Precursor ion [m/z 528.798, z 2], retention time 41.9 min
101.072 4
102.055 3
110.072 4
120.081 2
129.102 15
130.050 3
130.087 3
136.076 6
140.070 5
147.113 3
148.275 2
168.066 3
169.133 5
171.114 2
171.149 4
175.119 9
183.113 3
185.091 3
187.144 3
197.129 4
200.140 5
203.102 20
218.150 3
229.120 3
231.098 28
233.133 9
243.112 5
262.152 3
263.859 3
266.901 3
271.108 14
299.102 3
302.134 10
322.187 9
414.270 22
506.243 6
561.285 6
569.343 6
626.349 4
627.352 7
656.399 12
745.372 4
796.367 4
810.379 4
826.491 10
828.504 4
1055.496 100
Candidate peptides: {"TEAVIEPVAK": "99%"}
Theoretical neutral mass: 1055.5863 Da
Backbone bonds with an ion: 6 of 9
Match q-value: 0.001
Measured neutral mass: 1055.581 Da
Order not shown by the fragments: T1-E2, I5-E6, P7-V8
Annotated peaks: immonium E = 102.055 | y1-18 = 129.102 | y1-17 = 130.087 | y1 = 147.113 | y2-18 = 200.140 | a2 = 203.102 | y2 = 218.150 | b2 = 231.098 | b3 = 302.134 | y4 = 414.270 | y6 = 656.399

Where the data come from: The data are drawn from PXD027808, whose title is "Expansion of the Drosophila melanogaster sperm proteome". The sample was obtained from Drosophila melanogaster. The sample: strain: w1118; material: sperm from seminal vesicles; time: 7 days old; medium: cornmeal medium. Enzymatic digestion was performed using trypsin. Spectra were acquired on Q Exactive.